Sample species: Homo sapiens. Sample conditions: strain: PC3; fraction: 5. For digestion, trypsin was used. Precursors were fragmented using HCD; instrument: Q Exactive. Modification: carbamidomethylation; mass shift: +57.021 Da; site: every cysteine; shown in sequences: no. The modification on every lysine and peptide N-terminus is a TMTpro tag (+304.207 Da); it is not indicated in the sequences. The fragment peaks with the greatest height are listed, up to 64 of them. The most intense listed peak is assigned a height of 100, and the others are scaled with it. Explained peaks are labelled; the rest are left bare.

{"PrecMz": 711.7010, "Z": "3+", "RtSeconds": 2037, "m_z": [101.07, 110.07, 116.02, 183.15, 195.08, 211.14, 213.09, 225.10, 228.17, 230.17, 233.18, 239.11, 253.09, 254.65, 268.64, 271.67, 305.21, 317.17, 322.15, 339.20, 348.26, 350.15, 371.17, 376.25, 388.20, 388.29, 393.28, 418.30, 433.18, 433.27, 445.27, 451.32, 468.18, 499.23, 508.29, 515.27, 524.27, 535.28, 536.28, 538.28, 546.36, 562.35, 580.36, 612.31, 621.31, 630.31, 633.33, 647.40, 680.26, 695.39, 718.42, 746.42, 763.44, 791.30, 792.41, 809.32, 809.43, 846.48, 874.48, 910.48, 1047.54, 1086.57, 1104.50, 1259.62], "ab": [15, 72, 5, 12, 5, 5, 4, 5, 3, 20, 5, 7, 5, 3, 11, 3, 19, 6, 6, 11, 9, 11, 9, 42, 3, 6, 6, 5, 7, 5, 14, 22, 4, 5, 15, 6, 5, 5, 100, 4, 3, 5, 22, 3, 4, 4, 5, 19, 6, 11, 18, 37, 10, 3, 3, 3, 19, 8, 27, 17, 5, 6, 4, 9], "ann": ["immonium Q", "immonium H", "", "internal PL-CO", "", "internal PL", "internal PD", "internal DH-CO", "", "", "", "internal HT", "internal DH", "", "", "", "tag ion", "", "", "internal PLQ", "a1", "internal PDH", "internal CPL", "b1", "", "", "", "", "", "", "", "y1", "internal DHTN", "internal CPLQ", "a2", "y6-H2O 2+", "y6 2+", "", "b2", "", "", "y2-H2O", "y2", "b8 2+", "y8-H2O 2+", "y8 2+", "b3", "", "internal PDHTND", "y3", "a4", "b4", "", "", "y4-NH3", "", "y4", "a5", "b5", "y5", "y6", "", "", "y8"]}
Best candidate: ACPLQPDHTNDEK (99%)
Modifications: only the fixed ones
Molecular formula: C78[13C]14H147N21[15N]4O30S
Calculated mass: 2132.0817 Da
Error: -0.3 ppm
Matched intensity: 78%
Bonds covered: 11 of 12
Protein match: PCNA-associated factor (PCLAF, Q15004)
Species: Homo sapiens
Observed mass: 2132.081 Da
Residues whose order the peaks leave open: P6-D7